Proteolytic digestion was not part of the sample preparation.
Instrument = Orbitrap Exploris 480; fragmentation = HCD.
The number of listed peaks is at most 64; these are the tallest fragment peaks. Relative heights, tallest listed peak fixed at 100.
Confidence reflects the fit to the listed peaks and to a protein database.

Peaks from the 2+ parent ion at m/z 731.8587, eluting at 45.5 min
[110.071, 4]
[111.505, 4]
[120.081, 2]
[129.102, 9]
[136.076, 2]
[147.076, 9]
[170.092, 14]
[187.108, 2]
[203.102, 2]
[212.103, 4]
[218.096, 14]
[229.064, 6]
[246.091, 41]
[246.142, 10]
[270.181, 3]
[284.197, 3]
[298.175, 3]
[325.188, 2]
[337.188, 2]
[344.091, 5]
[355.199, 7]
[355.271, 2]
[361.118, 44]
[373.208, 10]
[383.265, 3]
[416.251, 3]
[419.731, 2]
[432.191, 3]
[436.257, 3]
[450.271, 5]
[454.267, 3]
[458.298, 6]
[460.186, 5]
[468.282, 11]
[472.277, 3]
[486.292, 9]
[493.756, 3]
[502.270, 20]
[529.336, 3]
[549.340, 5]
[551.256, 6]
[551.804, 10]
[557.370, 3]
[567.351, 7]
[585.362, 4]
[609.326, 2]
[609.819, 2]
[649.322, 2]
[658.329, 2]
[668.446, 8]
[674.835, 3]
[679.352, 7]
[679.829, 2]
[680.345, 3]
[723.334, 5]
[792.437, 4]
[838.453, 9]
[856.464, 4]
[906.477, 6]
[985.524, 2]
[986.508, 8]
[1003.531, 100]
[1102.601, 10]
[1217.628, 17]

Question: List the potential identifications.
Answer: NMDVPNIKRNDF, secure

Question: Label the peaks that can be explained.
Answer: 1003.531 y8, 361.118 b3, 246.091 b2, 502.270 y8 2+, 1217.628 y10, 218.096 a2, 1102.601 y9, 551.804 y9 2+, 986.508 y8-NH3, 679.352 y5, 906.477 y7, 229.064 b2-NH3, 551.256 y4, 344.091 b3-NH3, 460.186 b4, 212.103 int. PN, 792.437 y6, 432.191 a4, 493.756 y8-NH3 2+, 674.835 y11 2+, 649.322 b11 2+, 120.081 immonium F, 325.188 int. PNI, 985.524 y8-H2O

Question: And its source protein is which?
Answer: Eukaryotic translation initiation factor 5A-1 (EIF5A, P63241, Homo sapiens), residues 78 to 89 (other genes whose proteins hold it: 1).

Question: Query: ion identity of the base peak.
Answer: m/z 1003.531: y8, the last 8 residues (PNIKRNDF), charge 1+.

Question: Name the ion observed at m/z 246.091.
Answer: m/z 246.091, ion b2, the first 2 residues (NM), charge 1+.